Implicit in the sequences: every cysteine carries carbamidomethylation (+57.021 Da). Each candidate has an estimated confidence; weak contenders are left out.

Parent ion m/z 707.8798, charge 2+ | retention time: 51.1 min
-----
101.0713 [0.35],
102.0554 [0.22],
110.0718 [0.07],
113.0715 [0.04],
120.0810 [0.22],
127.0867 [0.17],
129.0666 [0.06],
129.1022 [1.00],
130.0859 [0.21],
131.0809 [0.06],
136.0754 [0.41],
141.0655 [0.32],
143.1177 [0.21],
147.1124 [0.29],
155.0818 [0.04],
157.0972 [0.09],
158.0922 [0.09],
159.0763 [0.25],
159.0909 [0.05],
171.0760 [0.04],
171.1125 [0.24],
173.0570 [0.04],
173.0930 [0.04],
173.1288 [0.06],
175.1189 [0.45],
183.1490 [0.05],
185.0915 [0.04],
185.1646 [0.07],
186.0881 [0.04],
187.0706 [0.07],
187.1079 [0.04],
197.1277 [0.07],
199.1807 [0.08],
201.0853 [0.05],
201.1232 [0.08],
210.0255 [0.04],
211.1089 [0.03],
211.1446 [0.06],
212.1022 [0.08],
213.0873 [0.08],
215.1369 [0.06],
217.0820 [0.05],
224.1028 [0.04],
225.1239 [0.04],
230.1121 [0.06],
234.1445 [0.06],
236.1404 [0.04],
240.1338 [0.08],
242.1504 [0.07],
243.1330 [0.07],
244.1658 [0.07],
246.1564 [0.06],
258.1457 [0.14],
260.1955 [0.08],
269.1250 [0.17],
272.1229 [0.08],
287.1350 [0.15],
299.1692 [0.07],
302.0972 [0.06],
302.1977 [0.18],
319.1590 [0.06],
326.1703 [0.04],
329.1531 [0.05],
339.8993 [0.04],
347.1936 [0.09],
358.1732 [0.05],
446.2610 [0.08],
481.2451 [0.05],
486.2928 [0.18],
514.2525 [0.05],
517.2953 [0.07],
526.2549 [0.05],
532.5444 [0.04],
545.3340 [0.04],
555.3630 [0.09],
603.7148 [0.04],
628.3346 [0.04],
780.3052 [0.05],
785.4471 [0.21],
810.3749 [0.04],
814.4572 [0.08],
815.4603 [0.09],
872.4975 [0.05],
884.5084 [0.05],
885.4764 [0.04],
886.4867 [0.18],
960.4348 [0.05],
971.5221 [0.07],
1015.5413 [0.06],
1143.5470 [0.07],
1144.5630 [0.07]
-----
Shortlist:
1. GTQLEAGLQAVAEK: 99%
Elemental formula: C60H103N17O22; Calculated monoisotopic mass: 1413.7464 Da; Matched intensity: 38%; Cleavages seen: 8 of 13; Taxon: Phaeodactylum tricornutum; Measured neutral mass: 1413.745 Da
What each peak is: {"imm. Q": 101.07, "imm. E": 102.06, "y(1)-H2O": 129.10, "y(1)-NH3": 130.09, "a(2)": 131.08, "b(2)-H2O": 141.07, "y(1)": 147.11, "b(2)": 159.08, "int AGL": 242.15, "y(2)-H2O": 258.15, "b(3)-H2O": 269.13, "b(3)": 287.14, "int GLQ": 299.17, "y(3)": 347.19, "y(4)": 446.26, "y(5)": 517.30, "y(6)-NH3": 628.33, "y(8)": 815.46, "y(10)": 1015.54}

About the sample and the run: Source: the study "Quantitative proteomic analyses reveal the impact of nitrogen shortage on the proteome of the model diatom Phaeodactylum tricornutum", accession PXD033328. organism=Phaeodactylum tricornutum. The study provides a reference proteome of the model diatom Phaeodactylum tricornutum under nitrogen shortage. Cells were grown for 7 days in triplicate flasks in nitrogen-rich (10N10P) or nitrate-free (00N10P) artificial seawater medium, and proteomes were compared by label-free quantitative proteomics. Sample conditions: strain: Pt1 CCMP2561; material: cells; time: 7 days. The proteins underwent trypsin digestion. MS2 spectra: HCD, acquired on Q Exactive HF.